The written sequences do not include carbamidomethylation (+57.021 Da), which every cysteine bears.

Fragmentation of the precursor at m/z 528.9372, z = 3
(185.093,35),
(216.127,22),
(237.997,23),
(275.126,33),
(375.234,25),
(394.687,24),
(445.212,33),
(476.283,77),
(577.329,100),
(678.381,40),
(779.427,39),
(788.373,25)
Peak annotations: 577.329 -> y_5; 476.283 -> y_4; 678.381 -> y_6; 779.427 -> y_7; 275.126 -> b_2; 445.212 -> b_8-H2O^2; 788.373 -> b_7-H2O; 375.234 -> y_3; 394.687 -> b_7-H2O^2
Sequences that fit:
1. HHVTETTTTTTVTR	90%
Molecular formula: C65H109N21O25 | Calculated mass: 1583.7903 Da | Precursor mass error: -0.4 ppm | Explained intensity: 83% | Bonds covered: 6 of 13 | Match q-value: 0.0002 | Protein match: AO13 ankyrin (unc-44, Q17343) | Protein positions: 3335-3348 | Organism: Caenorhabditis elegans | Precursor neutral mass: 1583.790 Da

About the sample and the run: Sample source (organism): Caenorhabditis elegans. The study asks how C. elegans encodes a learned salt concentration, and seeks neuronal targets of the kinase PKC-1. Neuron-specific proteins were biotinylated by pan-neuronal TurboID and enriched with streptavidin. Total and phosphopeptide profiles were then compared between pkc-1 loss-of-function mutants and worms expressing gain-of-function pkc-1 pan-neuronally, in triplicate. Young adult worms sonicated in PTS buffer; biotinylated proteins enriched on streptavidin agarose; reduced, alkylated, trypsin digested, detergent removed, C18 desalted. Sample conditions: material: whole animals, neuronal proteins labelled by TurboID; genotype: pkc-1(nj3) loss of function; pan-neuronal TurboID; time: young adult; extract: streptavidin-enriched proteins, total peptides. The sample was digested using trypsin. The measurements used Q Exactive HF as the mass spectrometer and HCD for fragmentation.